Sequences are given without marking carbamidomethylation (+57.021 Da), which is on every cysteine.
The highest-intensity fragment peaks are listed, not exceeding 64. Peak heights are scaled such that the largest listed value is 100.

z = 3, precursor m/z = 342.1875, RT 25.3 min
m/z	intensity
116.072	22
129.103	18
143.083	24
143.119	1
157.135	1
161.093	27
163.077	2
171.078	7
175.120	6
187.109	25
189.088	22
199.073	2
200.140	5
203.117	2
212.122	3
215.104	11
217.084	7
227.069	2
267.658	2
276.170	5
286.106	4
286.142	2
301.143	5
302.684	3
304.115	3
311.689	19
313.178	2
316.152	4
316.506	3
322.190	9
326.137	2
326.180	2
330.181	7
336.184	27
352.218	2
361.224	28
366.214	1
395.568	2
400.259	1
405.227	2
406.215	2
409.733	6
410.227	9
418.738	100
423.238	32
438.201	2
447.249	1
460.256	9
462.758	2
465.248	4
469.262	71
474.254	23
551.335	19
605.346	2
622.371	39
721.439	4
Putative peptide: STDVAKTFR
Chance of being right: 99%
Formula: C44H73N13O15 | Mass error: +5.6 ppm | Explained intensity: 81% | Protein match: Plastin-2 (LCP1, P13796) | Protein's organism: Homo sapiens | Observed mass: 1023.541 Da | Order not fixed by the main ion series: none
Fragment assignments:
175.120 → y1
322.190 → y2
423.238 → y3
212.122 → y3++
551.335 → y4
276.170 → y4++
622.371 → y5
311.689 → y5++
721.439 → y6
361.224 → y6++
418.738 → y7++
469.262 → y8++
313.178 → y8+++
189.088 → b2
304.115 → b3
405.227 → y3-H2O
406.215 → y3-NH3
203.117 → y3-H2O++
267.658 → y4-NH3++
605.346 → y5-NH3
302.684 → y5-H2O++
352.218 → y6-H2O++
409.733 → y7-H2O++
410.227 → y7-NH3++
460.256 → y8-H2O++
171.078 → b2-H2O
286.106 → b3-H2O
161.093 → a2
336.184 → prec-H2O+++
187.109 → internal-DV-CO
199.073 → internal-TD-H2O
200.140 → internal-AK
215.104 → internal-DV
217.084 → internal-TD
286.142 → internal-DVA
316.152 → internal-TDV
400.259 → internal-VAKT

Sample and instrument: This one is from Homo sapiens. Cleaved with trypsin. Peptide fragmentation: HCD.